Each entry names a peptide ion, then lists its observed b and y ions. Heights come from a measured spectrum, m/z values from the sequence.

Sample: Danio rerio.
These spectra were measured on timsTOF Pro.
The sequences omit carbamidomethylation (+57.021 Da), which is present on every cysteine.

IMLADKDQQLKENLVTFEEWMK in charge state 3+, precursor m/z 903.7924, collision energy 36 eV
358.216	341	b3
429.253	658	b4
464.233	597	y3
522.263	110	b9(2+)
544.280	244	b5
578.805	999	b10(2+)
593.275	950	y4
672.375	256	b6
707.374	426	b12(2+)
722.318	975	y5
764.395	256	b13(2+)
777.387	707	y12(2+)
787.402	536	b7
820.937	122	b14(2+)
833.929	512	y13(2+)
870.472	305	b15(2+)
897.958	305	y14(2+)
920.995	451	b16(2+)
961.988	280	y15(2+)
970.434	268	y7
994.530	707	b17(2+)
1019.501	426	y16(2+)
1043.519	439	b9
1059.051	280	b18(2+)
1069.502	122	y8
1123.572	292	b19(2+)
1156.603	451	b10
1176.581	317	y19(2+)
1233.123	500	y20(2+)
1284.698	122	b11

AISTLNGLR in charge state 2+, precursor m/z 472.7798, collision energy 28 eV
272.160	94	b3
345.224	96	y3
373.208	77	b4
459.267	259	y4
572.352	432	y5
600.335	47	b6
673.399	397	y6
760.431	999	y7
770.441	61	b8
873.515	20	y8

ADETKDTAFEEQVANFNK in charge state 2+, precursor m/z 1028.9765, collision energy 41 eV
316.114	354	b3
408.224	145	y3
417.162	725	b4
522.267	451	y4
545.257	886	b5
593.304	354	y5
660.284	999	b6
692.373	435	y6
761.331	612	b7
820.431	322	y7
832.368	806	b8
949.474	322	y8
979.437	483	b9
1078.516	161	y9
1108.479	435	b10
1225.585	435	y10
1237.522	419	b11
1296.622	290	y11
1464.649	145	b13

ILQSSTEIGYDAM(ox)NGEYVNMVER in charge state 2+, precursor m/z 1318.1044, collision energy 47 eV
304.162	87	y2
355.234	999	b3
403.230	110	y3
442.266	94	b4
529.298	236	b5
534.270	330	y4
630.346	110	b6
648.313	472	y5
747.382	197	y6
759.388	173	b7
872.472	409	b8
910.445	173	y7
929.494	189	b9
1092.557	173	b10
1096.509	315	y9
1207.584	71	b11
1278.621	401	b12
1539.700	79	b14
1543.652	370	y13

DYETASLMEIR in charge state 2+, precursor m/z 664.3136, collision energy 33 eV
279.098	556	b2
288.203	634	y2
408.140	565	b3
417.246	426	y3
509.188	182	b4
548.286	999	y4
580.225	104	b5
661.370	669	y5
667.257	78	b6
748.402	304	y6
780.341	78	b7
819.439	434	y7
911.382	87	b8
920.487	999	y8
1049.530	174	y9

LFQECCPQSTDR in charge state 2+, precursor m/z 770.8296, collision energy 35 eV
290.146	176	y2
389.218	154	b3
391.194	187	y3
478.226	434	y4
518.261	192	b4
606.284	55	y5
678.292	252	b5
703.337	999	y6
838.322	203	b6
863.368	812	y7
1023.398	258	y8
1152.441	148	y9
1280.499	170	y10